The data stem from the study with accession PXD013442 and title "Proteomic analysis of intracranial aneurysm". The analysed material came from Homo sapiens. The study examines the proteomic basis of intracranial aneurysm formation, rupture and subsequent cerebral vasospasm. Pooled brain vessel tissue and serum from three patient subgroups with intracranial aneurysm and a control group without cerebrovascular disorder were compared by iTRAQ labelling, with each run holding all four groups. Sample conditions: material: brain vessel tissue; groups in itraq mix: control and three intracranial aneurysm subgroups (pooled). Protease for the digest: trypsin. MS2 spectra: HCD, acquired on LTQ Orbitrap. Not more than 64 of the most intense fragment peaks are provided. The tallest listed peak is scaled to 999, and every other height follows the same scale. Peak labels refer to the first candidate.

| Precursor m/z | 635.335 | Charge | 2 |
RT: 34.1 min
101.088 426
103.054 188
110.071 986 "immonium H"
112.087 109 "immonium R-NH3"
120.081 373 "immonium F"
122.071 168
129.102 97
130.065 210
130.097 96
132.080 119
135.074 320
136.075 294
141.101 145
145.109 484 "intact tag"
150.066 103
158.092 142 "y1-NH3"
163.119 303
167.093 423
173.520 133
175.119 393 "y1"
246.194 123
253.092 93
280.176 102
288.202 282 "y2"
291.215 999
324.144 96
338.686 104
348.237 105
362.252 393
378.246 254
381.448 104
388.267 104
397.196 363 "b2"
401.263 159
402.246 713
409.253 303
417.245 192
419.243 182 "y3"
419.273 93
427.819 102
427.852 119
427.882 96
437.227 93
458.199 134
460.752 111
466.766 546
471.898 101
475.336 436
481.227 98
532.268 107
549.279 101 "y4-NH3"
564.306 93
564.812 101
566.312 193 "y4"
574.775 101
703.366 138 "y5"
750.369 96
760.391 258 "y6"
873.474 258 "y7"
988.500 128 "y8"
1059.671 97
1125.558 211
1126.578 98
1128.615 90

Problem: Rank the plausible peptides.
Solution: [iTRAQ4plex]-HDLGHFMLR 99%

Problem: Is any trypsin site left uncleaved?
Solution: No missed cleavages.

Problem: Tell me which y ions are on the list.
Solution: y1, y2, y3, y4, y5, y6, y7 and y8.

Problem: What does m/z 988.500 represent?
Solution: The peak at m/z 988.500 is y8: the last 8 residues (DLGHFMLR), charge 1+.